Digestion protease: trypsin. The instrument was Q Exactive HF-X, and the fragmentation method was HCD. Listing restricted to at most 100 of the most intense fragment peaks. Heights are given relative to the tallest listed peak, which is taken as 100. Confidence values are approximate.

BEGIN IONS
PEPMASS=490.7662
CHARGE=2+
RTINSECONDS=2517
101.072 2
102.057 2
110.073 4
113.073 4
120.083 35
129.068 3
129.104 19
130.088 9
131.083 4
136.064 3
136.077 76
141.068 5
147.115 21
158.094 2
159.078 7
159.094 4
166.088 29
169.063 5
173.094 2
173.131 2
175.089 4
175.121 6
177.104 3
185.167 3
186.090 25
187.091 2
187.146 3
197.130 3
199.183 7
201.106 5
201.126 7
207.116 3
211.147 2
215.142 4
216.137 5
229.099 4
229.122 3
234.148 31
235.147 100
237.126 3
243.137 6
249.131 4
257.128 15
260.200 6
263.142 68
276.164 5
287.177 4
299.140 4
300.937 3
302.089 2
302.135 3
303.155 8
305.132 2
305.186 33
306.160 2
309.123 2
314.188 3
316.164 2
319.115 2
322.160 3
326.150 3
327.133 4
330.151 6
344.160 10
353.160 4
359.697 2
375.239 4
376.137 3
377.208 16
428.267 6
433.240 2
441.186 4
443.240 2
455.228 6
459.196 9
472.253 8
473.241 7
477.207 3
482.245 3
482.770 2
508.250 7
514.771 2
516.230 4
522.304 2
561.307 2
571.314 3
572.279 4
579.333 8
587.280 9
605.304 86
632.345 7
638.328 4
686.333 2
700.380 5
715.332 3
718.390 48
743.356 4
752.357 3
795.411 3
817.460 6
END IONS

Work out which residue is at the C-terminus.
Lysine, written K.

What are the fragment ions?
E immonium 102.057
y1-H2O 129.104
y1-NH3 130.088
Y immonium 136.077
y1 147.115
IP internal 211.147
a2 235.147
b2 263.142
y5++ 303.155
PMT internal 330.151
y6++ 359.697
y3 377.208
IPMT internal 443.240
PMTE internal 459.196
y4 508.250
y5 605.304
y6-H2O 700.380
y6 718.390
y7 817.460

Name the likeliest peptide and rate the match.
YVIPMTEK
Probability correct: 0.99

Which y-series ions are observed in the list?
y1, y3, y4, y5, y6 and y7.

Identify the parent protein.
Restriction endonuclease (KII88_09175, A0AB35G210, Leuconostoc gelidum), residues 252 to 259.

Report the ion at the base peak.
The ion at m/z 235.147 is a2, corresponding to the first 2 residues (YV), charge 1+, minus CO.

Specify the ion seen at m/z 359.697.
The ion y6++ gives the peak at m/z 359.697; it corresponds to the last 6 residues (IPMTEK), charge 2+.